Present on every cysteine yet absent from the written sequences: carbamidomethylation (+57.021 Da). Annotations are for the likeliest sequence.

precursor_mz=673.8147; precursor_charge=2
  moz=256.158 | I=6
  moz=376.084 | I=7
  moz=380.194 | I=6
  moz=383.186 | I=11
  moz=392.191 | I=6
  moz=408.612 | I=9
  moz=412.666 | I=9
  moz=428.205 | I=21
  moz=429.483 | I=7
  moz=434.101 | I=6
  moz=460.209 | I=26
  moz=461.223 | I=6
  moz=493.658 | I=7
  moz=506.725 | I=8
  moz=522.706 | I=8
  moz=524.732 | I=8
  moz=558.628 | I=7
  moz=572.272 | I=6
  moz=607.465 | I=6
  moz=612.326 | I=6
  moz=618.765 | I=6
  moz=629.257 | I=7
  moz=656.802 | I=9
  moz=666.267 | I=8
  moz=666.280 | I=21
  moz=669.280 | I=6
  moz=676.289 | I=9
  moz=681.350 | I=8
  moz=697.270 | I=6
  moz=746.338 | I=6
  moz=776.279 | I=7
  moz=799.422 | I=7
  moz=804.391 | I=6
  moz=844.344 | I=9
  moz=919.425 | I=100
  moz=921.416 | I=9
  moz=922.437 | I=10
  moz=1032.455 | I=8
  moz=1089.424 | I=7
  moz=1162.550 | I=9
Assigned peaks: 666.280 [y6], 383.186 [y7^2], 919.425 [y9], 460.209 [y9^2], 524.732 [y10^2], 428.205 [b4], 681.350 [b7], 572.272 [y11-H2O^2]
What it could be:
* GQLEPGVGSQSCK (confidence 0.90)
Monoisotopic mass: 1345.6296 Da | Mass error: -11.0 ppm | Matched intensity: 46% | Neutral mass: 1345.615 Da | Order not fixed by the main ion series: G1-L3, P5-G6, G8-K13

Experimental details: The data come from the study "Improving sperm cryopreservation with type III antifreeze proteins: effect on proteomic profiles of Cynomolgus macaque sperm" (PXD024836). Digestion protease: trypsin. Instrument for these spectra: timsTOF Pro.